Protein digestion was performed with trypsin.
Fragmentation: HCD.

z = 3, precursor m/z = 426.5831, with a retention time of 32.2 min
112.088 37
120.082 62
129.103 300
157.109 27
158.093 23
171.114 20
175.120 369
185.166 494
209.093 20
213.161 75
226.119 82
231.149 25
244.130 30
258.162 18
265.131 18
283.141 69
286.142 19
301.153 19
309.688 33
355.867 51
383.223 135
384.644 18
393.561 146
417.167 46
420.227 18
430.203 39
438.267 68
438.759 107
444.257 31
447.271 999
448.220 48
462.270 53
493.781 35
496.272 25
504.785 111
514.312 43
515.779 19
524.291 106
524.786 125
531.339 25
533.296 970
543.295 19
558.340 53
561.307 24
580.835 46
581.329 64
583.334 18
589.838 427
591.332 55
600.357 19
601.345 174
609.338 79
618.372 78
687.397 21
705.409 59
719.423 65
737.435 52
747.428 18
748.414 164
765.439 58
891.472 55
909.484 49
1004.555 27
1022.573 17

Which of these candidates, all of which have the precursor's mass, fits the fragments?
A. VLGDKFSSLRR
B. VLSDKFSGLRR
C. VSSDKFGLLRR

A, that is, VLGDKFSSLRR.

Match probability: 99%
Fragment assignments:
y(7)^2 447.271
y(9)^2 533.296
a(2) 185.166
y(10)^2 589.838
y(1) 175.120
y(5)-NH3 601.345
y(6)-NH3 748.414
y(10)^3 393.561
y(6)^2 383.223
y(9)-NH3^2 524.786
y(8)^2 504.785
y(7)-NH3^2 438.759
y(9)-H2O^2 524.291
y(5) 618.372
b(2) 213.161
y(7)-H2O^2 438.267
y(10)-NH3^2 581.329
immonium F 120.082
y(6) 765.439
y(9)^3 355.867
int GDKF 448.220
y(10)-H2O^2 580.835
y(4)-NH3 514.312
immonium R-NH3 112.088
y(5)^2 309.688
int SSLR 444.257
int DK 244.130
y(1)-H2O 157.109
y(4) 531.339
y(1)-NH3 158.093
int LG 171.114
int GDK 301.153
int LGD 286.142
y(5)-H2O 600.357
y(6)-H2O 747.428